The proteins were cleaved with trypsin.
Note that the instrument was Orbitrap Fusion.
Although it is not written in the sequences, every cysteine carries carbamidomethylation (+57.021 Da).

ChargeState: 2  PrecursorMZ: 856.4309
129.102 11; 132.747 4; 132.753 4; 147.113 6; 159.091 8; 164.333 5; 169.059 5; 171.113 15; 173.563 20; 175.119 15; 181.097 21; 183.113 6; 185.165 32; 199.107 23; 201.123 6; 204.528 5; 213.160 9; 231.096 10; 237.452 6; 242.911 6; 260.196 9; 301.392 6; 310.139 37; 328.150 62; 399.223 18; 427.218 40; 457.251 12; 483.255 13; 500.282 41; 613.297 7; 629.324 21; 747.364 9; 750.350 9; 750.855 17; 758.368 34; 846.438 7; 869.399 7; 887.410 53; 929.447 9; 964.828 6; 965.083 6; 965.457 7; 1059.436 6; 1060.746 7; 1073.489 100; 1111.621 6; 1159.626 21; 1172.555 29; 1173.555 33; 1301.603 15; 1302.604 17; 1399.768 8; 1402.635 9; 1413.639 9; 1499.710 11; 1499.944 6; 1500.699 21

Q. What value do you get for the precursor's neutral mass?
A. 1710.847 Da = 2 × (m/z − 1.00728).

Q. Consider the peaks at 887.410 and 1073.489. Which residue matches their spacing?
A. Gap of 186.079 observed, consistent with residue mass 186.079 for tryptophan (W).

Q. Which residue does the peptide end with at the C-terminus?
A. The residue is arginine (R).

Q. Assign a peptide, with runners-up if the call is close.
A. LVPTEVWEEEPVER
Chance of being right: 0.99

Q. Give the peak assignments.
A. 159.091 (imm(W)), 171.113 (internal PT-CO), 175.119 (y1), 181.097 (internal PT-H2O), 185.165 (a2), 199.107 (internal PT), 213.160 (b2), 231.096 (internal TE), 310.139 (internal PTE-H2O), 328.150 (internal PTE), 427.218 (internal VPTE), 483.255 (y4-NH3), 500.282 (y4), 613.297 (internal PTEVW), 629.324 (y5), 750.350 (y12^2+), 758.368 (y6), 869.399 (y7-H2O), 887.410 (y7), 1073.489 (y8), 1172.555 (y9), 1173.555 (y9 13C), 1301.603 (y10), 1302.604 (y10 13C), 1499.710 (y12)

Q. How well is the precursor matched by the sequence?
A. The mass error is +0.5 ppm, as the calculated m/z is 856.4305.

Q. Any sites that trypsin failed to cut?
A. It has none.

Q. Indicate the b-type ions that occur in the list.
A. b2.

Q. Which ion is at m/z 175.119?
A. m/z 175.119 = y1; the last residue (R), charge 1+.